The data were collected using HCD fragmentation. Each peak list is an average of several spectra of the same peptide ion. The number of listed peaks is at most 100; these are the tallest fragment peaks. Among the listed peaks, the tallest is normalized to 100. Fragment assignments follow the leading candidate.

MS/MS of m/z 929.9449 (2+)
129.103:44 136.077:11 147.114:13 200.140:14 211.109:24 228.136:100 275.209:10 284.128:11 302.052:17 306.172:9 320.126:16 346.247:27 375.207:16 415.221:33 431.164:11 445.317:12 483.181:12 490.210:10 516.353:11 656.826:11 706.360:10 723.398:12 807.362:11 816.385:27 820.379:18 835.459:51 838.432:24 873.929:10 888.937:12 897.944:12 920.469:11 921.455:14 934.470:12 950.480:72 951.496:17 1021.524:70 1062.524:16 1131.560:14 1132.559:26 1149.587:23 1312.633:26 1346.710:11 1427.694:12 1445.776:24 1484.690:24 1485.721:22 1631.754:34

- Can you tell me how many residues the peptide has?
  Residue count: 17.

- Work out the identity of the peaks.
  b2	228.14
y9	950.48
y10	1021.52
y8	835.46
y1-H2O	129.10
y15	1631.75
y3	346.25
y15^2	816.39
y12	1312.63
y11-NH3	1132.56
b2-NH3	211.11
y14	1484.69
y11	1149.59
b7-H2O	820.38
y9 13C	951.50
b3	375.21
FGD internal	320.13
a2	200.14
y1	147.11
y13	1427.69
y4	445.32
y12^2	656.83
immonium Y	136.08
y5	516.35
y2	275.21

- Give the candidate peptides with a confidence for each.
  VQFGDYQAN[Deamidated]GMMAVAKK, probability 99%

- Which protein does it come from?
  Arginine--tRNA ligase (argS, P11875), residues 34 to 50.

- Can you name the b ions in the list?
  b2 and b3.

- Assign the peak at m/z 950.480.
  The peak at m/z 950.480 comes from y9, that is, the last 9 residues (NGMMAVAKK), charge 1+.